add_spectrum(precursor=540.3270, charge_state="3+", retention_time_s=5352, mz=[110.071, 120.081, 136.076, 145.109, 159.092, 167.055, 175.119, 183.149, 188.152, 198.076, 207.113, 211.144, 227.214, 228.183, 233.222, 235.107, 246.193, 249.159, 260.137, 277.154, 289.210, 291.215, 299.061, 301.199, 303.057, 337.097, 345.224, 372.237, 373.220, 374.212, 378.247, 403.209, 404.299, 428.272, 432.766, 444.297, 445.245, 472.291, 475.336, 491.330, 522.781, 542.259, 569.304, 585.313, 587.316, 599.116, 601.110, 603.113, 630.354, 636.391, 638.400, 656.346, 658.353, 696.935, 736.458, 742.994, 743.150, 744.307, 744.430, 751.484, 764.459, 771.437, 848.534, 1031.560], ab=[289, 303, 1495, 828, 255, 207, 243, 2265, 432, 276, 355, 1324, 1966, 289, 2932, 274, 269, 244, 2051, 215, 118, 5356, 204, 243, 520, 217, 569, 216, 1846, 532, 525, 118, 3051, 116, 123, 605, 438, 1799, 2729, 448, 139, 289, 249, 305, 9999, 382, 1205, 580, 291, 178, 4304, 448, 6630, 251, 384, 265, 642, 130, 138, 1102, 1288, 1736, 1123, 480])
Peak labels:
587.316  b(4)
658.353  b(5)
291.215  y(1)
638.400  y(4)
404.299  y(2)
475.336  y(3)
183.149  internal IP-CO
260.137  b(1)
373.220  b(2)
472.291  b(3)
771.437  b(6)
136.076  imm(Y)
211.144  internal IP
848.534  y(6)
751.484  y(5)
145.109  cleaved tag
444.297  a(3)
345.224  a(2)
445.245  internal PLYA
207.113  internal YA-CO
630.354  a(5)
235.107  internal YA
569.304  b(4)-H2O
249.159  internal LY-CO
277.154  internal LY
Putative peptide: [iTRAQ4plex]-DLVN[Deamidated]AIPLYAIK[iTRAQ4plex]
P(correct): 99%
Could also be: -
Matched intensity: 74%; Measured neutral mass: 1617.959 Da; Order taken from the database: none

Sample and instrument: The sample comes from Neisseria gonorrhoeae. Experimental condition: material: cells; medium: GC agar; time: 20 h growth; extract: whole-cell lysate, tryptic peptides; itraq channels: reference strain ATCC 49226 (114) and three cephalosporin-resistant clinical isolates (115, 116, 117). Proteins were digested with trypsin. The instrument used was Q Exactive.